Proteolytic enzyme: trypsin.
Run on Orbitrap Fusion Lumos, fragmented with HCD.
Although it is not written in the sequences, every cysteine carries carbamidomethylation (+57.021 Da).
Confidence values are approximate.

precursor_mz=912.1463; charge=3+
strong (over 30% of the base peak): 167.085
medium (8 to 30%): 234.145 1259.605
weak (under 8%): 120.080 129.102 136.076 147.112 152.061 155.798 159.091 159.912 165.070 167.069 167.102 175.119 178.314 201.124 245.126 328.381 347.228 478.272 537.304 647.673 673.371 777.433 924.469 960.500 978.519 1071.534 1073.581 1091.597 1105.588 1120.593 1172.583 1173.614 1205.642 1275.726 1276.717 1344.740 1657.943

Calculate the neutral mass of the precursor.
Computed: 2733.417 Da. Method: (m/z − 1.00728) × 3.

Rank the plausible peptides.
KYSVWIGGSILASLSTFQQMW[Trp->Kynurenin]ISK
Confidence in the match: highly likely

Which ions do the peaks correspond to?
120.080 (F immonium); 129.102 (y_1-H2O); 136.076 (Y immonium); 147.112 (y_1); 159.091 (W immonium); 234.145 (y_2); 347.228 (y_3); 478.272 (b_4); 537.304 (y_4); 673.371 (b_13-NH3++); 777.433 (b_6); 924.469 (y_7); 960.500 (b_9-H2O); 978.519 (b_9); 1071.534 (y_8); 1073.581 (b_10-H2O); 1091.597 (b_10); 1120.593 (y_20-NH3++); 1172.583 (y_9); 1259.605 (y_10); 1275.726 (b_12); 1344.740 (b_13-H2O)